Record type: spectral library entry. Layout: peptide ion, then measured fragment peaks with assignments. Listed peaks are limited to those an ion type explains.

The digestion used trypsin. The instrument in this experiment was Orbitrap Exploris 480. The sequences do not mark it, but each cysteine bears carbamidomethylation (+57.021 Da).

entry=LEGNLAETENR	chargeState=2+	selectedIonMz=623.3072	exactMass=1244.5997
| mz | Height | Annotation |
| ----- | ----- | ----- |
| 1003.481 | 100 | y9 |
| 719.332 | 84 | y6 |
| 215.139 | 70 | a2 |
| 648.295 | 44 | y5 |
| 243.134 | 40 | b2 |
| 1132.532 | 38 | y10 |
| 832.423 | 29 | y7 |
END
Certainty: 99%

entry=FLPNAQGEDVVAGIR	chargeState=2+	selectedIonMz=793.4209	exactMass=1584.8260
| mz | Height | Annotation |
| ----- | ----- | ----- |
| 915.487 | 100 | y9 |
| 663.344 | 82 | y13++ |
| 212.103 | 81 | internal-PN |
| 1114.586 | 63 | y11 |
| 283.140 | 53 | internal-PNA |
| 1043.546 | 51 | y10 |
| 1325.685 | 48 | y13 |
| 233.165 | 43 | a2 |
| 120.081 | 34 | imm. F |
| 729.424 | 27 | y7 |
| 416.261 | 24 | y4 |
| 515.330 | 21 | y5 |
| 858.471 | 20 | y8 |
| 614.399 | 19 | y6 |
| 1026.518 | 18 | y10-NH3 |
| 654.826 | 17 | y13-NH3++ |
| 411.198 | 16 | internal-PNAQ |
| 345.223 | 16 | y3 |
| 175.119 | 14 | y1 |
| 184.108 | 11 | internal-PN-CO |
| 1025.533 | 11 | y10-H2O |
| 261.159 | 10 | b2 |
| 719.880 | 4 | y14++ |
END
Certainty: 99%

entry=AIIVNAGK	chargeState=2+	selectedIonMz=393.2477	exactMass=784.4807
| mz | Height | Annotation |
| ----- | ----- | ----- |
| 157.133 | 100 | a2 |
| 601.366 | 52 | y6 |
| 185.129 | 31 | b2 |
| 389.214 | 29 | y4 |
| 488.286 | 24 | y5 |
| 275.172 | 19 | y3 |
| 204.135 | 15 | y2 |
| 147.113 | 15 | y1 |
| 327.203 | 10 | internal-IVN |
| 129.102 | 10 | y1-H2O |
| 213.161 | 8 | internal-IV |
| 185.165 | 8 | internal-IV-CO |
| 186.125 | 5 | y2-H2O |
| 584.345 | 5 | y6-NH3 |
END
Certainty: 99%